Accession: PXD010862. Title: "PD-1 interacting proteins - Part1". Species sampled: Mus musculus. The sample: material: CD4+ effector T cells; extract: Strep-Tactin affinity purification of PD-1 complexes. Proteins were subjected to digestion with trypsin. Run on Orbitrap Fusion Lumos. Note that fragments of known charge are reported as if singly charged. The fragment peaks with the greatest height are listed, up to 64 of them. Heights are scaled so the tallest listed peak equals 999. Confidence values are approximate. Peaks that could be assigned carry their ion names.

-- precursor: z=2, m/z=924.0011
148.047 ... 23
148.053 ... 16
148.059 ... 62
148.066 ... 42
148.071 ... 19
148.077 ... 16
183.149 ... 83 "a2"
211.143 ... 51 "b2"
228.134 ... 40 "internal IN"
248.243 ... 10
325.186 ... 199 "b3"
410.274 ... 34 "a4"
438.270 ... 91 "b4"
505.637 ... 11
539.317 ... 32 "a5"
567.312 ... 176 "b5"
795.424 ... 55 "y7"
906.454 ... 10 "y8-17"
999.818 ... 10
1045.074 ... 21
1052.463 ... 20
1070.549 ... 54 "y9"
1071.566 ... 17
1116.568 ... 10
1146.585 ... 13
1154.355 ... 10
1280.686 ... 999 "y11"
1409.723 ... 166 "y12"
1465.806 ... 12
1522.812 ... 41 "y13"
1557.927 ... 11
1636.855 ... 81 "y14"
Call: PINLEPIFQGYIDSLK
Confidence: fairly high, 90%
Mods: none
Precursor error: -0.0 ppm
Cleavages seen: 6 of 15
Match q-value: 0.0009
Protein: Keratin, type II cytoskeletal 2 epidermal (KRT2, P35908)
Position in protein: 222-237
Species: Homo sapiens
Order not shown by the fragments: P1-I2, P6-I7, F8-Q9, G10-K16